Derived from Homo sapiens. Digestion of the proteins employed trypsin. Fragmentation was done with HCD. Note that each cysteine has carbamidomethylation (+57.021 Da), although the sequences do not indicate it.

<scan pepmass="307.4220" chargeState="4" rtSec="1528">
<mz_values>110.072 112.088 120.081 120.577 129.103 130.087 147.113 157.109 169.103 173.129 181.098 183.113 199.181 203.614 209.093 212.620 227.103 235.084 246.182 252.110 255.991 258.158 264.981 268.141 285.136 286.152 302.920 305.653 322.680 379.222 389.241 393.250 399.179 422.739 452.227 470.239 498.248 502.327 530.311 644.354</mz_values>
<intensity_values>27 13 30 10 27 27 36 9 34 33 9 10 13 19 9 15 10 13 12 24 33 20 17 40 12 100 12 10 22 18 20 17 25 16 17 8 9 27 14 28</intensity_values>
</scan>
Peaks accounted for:
147.113: y1
246.182: y2
393.250: y3
530.311: y4
644.354: y5
322.680: y5(2+)
379.222: y6(2+)
422.739: y7(2+)
286.152: b2
470.239: b4
129.103: y1-H2O
130.087: y1-NH3
268.141: b2-H2O
452.227: b4-H2O
258.158: a2
302.920: p-H2O(4+)
209.093: int EP-H2O
227.103: int EP
252.110: int NH
285.136: int HF
399.179: int NHF
498.248: int NHFV
110.072: immonium H
112.088: immonium R-NH3
120.081: immonium F
Candidates, best first: {"REPSINHFVK": "99%"}
Modified residues: none | Formula: C55H87N17O15 | Calculated mass: 1225.6568 Da | Precursor mass error: +1.7 ppm | Matched intensity: 68% | Bond coverage: 8 of 9 | Protein: YEATS domain-containing protein 2 (YEATS2, Q9ULM3) | Species: Homo sapiens | Measured neutral mass: 1225.659 Da